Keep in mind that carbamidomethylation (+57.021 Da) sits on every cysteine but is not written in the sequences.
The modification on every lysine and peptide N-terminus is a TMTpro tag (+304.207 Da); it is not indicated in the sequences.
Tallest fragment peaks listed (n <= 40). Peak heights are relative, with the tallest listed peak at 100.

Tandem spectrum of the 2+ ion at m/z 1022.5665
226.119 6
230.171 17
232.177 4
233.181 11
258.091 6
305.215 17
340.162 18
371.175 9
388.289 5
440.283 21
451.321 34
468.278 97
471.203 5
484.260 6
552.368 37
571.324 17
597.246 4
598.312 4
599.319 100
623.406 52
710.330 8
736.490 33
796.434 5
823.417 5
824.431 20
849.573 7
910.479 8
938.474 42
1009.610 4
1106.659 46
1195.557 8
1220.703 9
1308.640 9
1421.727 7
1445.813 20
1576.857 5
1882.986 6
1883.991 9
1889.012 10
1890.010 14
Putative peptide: YMPQNPCIIATK [very high, 99%]
Modifications: only the fixed ones
Mass error: +2.1 ppm
Share of listed intensity explained: 89%
Source protein: Histone-binding protein RBBP4 (RBBP4, Q09028)
Organism: Homo sapiens
Observed mass: 2043.118 Da
Residues the ladder does not order: P3-Q4
Explained peaks: y1+ +K 451.321, y2+ +T 552.368, y3+ +A 623.406, y4+ +I 736.490, y5+ +I 849.573, y6+ +C 1009.610, y7+ +P 1106.659, y8+ +N 1220.703, y10+ +PQ 1445.813, y11+ +M 1576.857, b1+ +Y 468.278, b2+ +M 599.319, b4+ +PQ 824.431, b5+ +N 938.474, b7+ +PC 1195.557, b8+ +I 1308.640, b9+ +I 1421.727, a1+ 440.283, a2+ 571.324, a4+ 796.434, a5+ 910.479, internal PQ 226.119, internal PC 258.091, internal PQN 340.162, internal PCI 371.175, internal MPQN 471.203, internal PCII 484.260, internal PQNPC 597.246, internal PQNPCI 710.330, intact tag 305.215

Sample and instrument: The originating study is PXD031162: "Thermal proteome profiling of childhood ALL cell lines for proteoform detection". The sample material stems from Homo sapiens. Recorded for this sample: material: cells; health: childhood B cell precursor acute lymphoblastic leukemia; extract: soluble protein after heat treatment; fraction: 57. The proteins underwent trypsin digestion. Spectra from Q Exactive HF, fragmentation method HCD.